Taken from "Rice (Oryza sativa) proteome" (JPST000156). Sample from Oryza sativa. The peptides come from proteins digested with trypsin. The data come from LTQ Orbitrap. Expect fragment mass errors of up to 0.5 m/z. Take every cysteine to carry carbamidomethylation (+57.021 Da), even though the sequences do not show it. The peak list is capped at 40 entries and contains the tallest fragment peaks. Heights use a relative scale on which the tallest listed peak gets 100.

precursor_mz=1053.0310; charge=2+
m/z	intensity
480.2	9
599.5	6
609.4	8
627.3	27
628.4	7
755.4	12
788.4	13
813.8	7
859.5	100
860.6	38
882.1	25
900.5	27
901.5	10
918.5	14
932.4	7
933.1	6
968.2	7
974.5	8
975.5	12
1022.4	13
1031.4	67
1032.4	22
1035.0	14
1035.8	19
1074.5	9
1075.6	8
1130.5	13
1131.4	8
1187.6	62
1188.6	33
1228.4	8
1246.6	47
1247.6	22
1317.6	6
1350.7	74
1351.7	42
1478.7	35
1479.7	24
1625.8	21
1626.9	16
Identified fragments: y6 at 788.4, y7 +A at 859.5, y8 +D at 974.5, y9 +G at 1031.4, y10 +V at 1130.5, y11 +G at 1187.6, y12 +Y at 1350.7, y13 +K at 1478.7, y14 +F at 1625.8, y14²⁺ at 813.8, y15²⁺ +H at 882.1, y16²⁺ +T at 932.4, y17²⁺ +A at 968.2, b5 at 480.2, b6 +F at 627.3, b7 +K at 755.4, b8 +Y at 918.5, b9 +G at 975.5, b10 +V at 1074.5, b12 +GD at 1246.6, b13 +A at 1317.6, b6-H2O at 609.4, b8-H2O at 900.5, a6 at 599.5, b6 isotope at 628.4, y7 isotope at 860.6, y9 isotope at 1032.4, b10 isotope at 1075.6, y10 isotope at 1131.4, y11 isotope at 1188.6, b12 isotope at 1247.6, y12 isotope at 1351.7, y13 isotope at 1479.7, y14 isotope at 1626.9
Shortlist:
1. LGATHFKYGVGDAHFEVTR (confidence 0.99)
Modified residues: none; Molecular formula: C96H141N27O27; Calculated monoisotopic mass: 2104.0490 Da; Mass error: -0.7 ppm; Explained intensity: 92%; Protein: Anaerobic nitrite reductase NSHB2 (NSHB2, O04985); Protein's organism: Oryza sativa; Order not fixed by the main ion series: L1-G2, H14-R19